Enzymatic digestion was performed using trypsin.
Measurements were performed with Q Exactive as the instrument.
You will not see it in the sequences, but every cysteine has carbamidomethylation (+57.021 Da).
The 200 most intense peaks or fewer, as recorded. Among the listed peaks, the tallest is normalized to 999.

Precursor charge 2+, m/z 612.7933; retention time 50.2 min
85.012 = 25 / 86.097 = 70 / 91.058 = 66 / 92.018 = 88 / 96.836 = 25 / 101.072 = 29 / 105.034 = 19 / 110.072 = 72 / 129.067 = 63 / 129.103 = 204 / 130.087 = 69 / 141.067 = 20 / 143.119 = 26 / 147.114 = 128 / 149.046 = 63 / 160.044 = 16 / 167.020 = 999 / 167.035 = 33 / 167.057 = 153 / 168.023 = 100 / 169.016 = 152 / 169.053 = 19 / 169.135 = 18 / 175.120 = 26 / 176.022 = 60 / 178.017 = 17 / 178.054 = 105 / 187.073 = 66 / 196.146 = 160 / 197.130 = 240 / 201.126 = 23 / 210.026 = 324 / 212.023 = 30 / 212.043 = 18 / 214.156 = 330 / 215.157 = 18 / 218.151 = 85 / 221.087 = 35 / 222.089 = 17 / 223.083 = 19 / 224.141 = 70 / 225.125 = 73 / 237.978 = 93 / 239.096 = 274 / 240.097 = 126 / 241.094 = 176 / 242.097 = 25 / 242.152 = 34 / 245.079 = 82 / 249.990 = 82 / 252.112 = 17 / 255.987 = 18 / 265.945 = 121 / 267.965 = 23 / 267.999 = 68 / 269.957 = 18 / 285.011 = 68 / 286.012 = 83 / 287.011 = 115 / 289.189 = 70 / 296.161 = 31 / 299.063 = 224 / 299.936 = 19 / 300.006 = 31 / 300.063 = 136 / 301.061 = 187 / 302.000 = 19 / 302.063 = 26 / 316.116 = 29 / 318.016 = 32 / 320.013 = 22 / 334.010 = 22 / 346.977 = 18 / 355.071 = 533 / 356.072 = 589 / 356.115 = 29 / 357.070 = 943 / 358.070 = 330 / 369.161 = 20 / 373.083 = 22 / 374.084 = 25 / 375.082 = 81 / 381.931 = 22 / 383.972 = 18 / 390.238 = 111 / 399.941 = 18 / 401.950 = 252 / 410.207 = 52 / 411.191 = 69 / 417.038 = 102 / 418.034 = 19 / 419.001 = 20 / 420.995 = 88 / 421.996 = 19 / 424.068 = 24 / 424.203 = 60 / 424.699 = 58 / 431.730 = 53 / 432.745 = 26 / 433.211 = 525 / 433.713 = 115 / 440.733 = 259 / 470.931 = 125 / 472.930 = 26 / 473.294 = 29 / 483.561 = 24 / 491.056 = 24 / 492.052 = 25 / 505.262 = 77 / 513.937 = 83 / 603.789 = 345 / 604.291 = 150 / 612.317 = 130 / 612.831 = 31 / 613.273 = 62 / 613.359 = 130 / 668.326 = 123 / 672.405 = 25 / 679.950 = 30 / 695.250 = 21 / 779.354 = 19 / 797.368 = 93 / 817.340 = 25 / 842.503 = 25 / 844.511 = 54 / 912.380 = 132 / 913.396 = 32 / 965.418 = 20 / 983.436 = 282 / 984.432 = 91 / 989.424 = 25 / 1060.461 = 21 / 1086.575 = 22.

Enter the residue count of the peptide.
11 residues.

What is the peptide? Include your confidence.
1. QIADEYDTAAK (99%)

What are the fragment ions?
147.114 -> y_1 +K, 218.151 -> y_2 +A, 289.189 -> y_3 +A, 390.238 -> y_4 +T, 505.262 -> y_5 +D, 668.326 -> y_6 +Y, 797.368 -> y_7 +E, 983.436 -> y_9 +AD, 242.152 -> b_2 +QI, 129.103 -> y_1-H2O, 130.087 -> y_1-NH3, 201.126 -> y_2-NH3, 779.354 -> y_7-H2O, 965.418 -> y_9-H2O, 224.141 -> b_2-H2O, 225.125 -> b_2-NH3, 296.161 -> b_3-NH3, 410.207 -> b_4-H2O, 411.191 -> b_4-NH3, 817.340 -> b_7-H2O, 989.424 -> b_9-H2O, 1060.461 -> b_10-H2O, 101.072 -> a_1, 214.156 -> a_2, 603.789 -> prec-H2O^2+, 316.116 -> int(ADE), 86.097 -> imm(L/I), 215.157 -> a_2 M+1, 604.291 -> prec-H2O^2+ M+1, 984.432 -> y_9 M+1

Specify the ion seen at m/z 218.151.
The peak at m/z 218.151 is the ion y_2, which here means the last 2 residues (AK), charge 1+.

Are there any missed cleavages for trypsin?
None were missed.

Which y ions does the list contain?
y1, y2, y3, y4, y5, y6, y7 and y9.

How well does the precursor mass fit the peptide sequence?
We calculate m/z 612.7908, so the error is +4.1 ppm.